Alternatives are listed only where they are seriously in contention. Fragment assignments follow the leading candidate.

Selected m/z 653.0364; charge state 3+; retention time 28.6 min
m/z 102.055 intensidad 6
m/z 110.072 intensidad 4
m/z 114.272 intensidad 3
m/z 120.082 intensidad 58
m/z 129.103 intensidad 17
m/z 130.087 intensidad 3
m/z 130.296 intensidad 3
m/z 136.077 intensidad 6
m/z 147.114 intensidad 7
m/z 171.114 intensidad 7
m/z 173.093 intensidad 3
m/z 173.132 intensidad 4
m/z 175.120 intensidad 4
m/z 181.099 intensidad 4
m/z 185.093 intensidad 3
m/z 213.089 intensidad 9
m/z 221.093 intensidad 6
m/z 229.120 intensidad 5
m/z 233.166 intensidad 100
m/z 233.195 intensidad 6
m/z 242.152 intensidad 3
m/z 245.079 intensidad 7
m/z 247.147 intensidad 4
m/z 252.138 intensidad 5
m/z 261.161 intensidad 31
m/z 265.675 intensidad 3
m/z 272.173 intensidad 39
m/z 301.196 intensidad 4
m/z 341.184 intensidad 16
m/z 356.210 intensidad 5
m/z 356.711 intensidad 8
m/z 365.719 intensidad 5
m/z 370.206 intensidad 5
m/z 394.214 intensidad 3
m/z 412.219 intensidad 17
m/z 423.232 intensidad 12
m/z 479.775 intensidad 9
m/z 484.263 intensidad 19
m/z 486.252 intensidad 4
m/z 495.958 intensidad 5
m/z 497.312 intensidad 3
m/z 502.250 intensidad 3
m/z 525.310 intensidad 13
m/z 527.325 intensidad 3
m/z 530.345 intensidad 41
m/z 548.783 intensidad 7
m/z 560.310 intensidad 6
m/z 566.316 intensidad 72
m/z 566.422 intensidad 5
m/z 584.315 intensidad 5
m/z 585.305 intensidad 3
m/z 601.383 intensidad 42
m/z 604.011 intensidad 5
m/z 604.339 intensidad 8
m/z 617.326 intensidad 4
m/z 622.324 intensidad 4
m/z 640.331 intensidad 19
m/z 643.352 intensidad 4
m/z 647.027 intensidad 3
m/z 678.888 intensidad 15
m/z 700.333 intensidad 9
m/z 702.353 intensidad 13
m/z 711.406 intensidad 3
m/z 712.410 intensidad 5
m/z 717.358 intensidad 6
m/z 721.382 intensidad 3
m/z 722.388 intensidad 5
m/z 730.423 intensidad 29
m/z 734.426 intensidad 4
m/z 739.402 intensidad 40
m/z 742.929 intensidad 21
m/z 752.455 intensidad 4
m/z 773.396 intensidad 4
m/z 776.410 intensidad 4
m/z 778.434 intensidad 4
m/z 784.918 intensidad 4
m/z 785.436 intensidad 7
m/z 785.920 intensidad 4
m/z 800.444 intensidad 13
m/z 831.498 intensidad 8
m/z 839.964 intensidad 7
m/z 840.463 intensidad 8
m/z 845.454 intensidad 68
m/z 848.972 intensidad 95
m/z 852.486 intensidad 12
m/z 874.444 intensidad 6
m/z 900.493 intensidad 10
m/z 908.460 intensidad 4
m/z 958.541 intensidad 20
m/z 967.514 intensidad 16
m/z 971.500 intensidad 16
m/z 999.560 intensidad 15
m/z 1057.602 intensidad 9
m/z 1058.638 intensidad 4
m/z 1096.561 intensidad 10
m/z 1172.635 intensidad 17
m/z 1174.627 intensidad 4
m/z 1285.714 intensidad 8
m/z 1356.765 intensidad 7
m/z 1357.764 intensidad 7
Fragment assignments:
102.055 → imm. E
120.082 → imm. F
129.103 → y1-H2O
130.087 → y1-NH3
147.114 → y1
171.114 → internal-AV
185.093 → internal-PD-CO
213.089 → internal-PD
229.120 → internal-ID
233.166 → a2
245.079 → internal-DE
261.161 → b2
265.675 → y5^2
301.196 → y6^2
341.184 → internal-PDK
356.711 → y7-H2O^2
365.719 → y7^2
412.219 → internal-PDKA
423.232 → y8^2
479.775 → y9^2
525.310 → internal-PDKAI
530.345 → y5
566.316 → y16^3
584.315 → b5-NH3
601.383 → y6
604.011 → y17^3
640.331 → internal-PDKAID
643.352 → y12^2
647.027 → precursor-H2O^3
678.888 → y13^2
712.410 → y7-H2O
730.423 → y7
734.426 → y14-NH3^2
742.929 → y14^2
800.444 → y15^2
839.964 → y16-H2O^2
840.463 → y16-NH3^2
845.454 → y8
848.972 → y16^2
900.493 → b8
958.541 → y9
999.560 → b9
1057.602 → y10
1172.635 → y11
1285.714 → y12
1356.765 → y13
1357.764 → y13 isotope
Ranking:
1. FLPDKAIDVIDEAGAVRK, 99%
Elemental formula: C88H145N23O27
Mass error: +9.9 ppm
Matched intensity: 71%
Protein match: ATP-dependent Clp protease ATP-binding subunit ClpA (clpA, A0A4P6HKV8)
Measured neutral mass: 1956.087 Da
Order not shown by the fragments: G14-R17

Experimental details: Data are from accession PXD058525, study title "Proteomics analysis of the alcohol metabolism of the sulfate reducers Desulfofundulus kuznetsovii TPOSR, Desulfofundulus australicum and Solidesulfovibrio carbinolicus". The protease used was trypsin. Spectra from Orbitrap Exploris 480, fragmentation method HCD.